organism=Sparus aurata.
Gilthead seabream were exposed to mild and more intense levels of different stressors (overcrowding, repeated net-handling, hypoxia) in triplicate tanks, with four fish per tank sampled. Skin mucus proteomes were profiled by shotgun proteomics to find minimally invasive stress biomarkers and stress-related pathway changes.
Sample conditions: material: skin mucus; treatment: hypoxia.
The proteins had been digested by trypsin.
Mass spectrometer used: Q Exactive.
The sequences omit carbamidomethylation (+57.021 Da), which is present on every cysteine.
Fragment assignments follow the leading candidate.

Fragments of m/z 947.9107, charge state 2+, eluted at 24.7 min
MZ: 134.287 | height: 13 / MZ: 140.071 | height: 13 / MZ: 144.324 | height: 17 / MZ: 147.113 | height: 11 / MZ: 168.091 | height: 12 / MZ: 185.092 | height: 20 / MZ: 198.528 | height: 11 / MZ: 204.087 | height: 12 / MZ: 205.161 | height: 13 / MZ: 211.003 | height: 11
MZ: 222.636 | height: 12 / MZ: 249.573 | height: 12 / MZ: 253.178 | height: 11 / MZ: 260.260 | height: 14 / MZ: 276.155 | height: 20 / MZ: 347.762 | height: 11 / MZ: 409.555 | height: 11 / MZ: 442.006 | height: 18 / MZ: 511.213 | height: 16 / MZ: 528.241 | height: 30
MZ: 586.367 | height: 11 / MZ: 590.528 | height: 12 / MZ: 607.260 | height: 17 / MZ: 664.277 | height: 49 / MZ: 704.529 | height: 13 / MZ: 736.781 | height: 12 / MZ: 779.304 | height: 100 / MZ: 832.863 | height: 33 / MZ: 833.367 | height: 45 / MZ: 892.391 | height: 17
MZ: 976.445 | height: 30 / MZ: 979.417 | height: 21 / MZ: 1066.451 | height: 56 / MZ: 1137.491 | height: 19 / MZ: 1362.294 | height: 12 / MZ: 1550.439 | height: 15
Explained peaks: 147.113 is y1 +K | 276.155 is y2 +E | 607.260 is y5 +TDD | 664.277 is y6 +G | 779.304 is y7 +N[Deamidated] | 892.391 is y8 +I | 979.417 is y9 +S | 1066.451 is y10 +S | 1137.491 is y11 +A | 832.863 is y16 2+ | 185.092 is int(PS) | 528.241 is int(PSTNQ) | 833.367 is y16 2+ isotope
Match: ETPSTNQASSIN[Deamidated]GTDDEK
Match confidence: almost certain
Modified residues: deamidation on N12 | Chemical formula: C74H119N21O37 | Error: -0.4 ppm | Backbone bonds with an ion: 10 of 17 | Observed mass: 1893.807 Da